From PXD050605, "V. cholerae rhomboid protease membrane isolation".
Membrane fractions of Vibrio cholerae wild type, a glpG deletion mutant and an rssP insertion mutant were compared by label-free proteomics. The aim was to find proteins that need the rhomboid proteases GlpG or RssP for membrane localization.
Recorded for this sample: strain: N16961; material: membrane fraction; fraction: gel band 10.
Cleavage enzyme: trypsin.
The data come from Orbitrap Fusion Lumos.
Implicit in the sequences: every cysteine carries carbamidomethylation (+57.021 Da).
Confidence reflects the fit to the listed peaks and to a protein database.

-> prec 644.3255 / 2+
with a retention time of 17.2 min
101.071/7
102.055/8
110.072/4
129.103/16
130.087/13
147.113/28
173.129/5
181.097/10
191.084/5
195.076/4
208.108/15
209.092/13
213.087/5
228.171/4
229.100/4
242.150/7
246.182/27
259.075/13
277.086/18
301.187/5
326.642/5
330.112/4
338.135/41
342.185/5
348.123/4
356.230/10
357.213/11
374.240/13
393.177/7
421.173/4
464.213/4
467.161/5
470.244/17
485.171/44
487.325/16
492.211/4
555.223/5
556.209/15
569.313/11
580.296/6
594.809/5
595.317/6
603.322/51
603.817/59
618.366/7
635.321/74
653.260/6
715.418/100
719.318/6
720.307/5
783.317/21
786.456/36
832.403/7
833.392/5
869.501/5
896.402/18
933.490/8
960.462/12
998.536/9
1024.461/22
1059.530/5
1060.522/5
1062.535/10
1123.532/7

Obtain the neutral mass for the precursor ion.
By the relation M = (m/z − 1.00728) × 2, M is 1286.636 Da.

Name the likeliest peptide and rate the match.
QPEM[Oxidation]APMLQVK [99%]

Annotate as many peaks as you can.
101.07: a1; 102.06: imm E; 129.10: y1-H2O; 130.09: y1-NH3; 147.11: y1; 208.11: b2-H2O; 209.09: b2-NH3; 228.17: y2-H2O; 229.10: int(PM); 242.15: int(LQ); 246.18: y2; 259.08: int(EM[Oxidation]-H2O); 277.09: int(EM[Oxidation]); 330.11: int(EM[Oxidation]A-H2O); 338.14: b3-NH3; 342.19: int(PML); 348.12: int(EM[Oxidation]A); 356.23: y3-H2O; 357.21: y3-NH3; 374.24: y3; 470.24: int(PMLQ); 485.17: b4-NH3; 487.33: y4; 555.22: b5-H2O; 556.21: b5-NH3; 569.31: int(PMLQV); 580.30: y10²⁺; 618.37: y5; 635.32: parent-H2O²⁺; 653.26: b6-NH3; 715.42: y6; 783.32: b7-H2O; 786.46: y7; 896.40: b8-H2O; 933.49: y8; 998.54: y9-CH4SO; 1024.46: b9-H2O; 1062.54: y9; 1123.53: b10-H2O

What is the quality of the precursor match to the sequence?
Against the calculated m/z of 644.3254, the error is +0.1 ppm.

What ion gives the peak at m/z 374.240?
The peak at m/z 374.240 is the ion y3, which here means the last 3 residues (QVK), charge 1+.

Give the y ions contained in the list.
y1, y2, y3, y4, y5, y6, y7, y8, y9 and y10.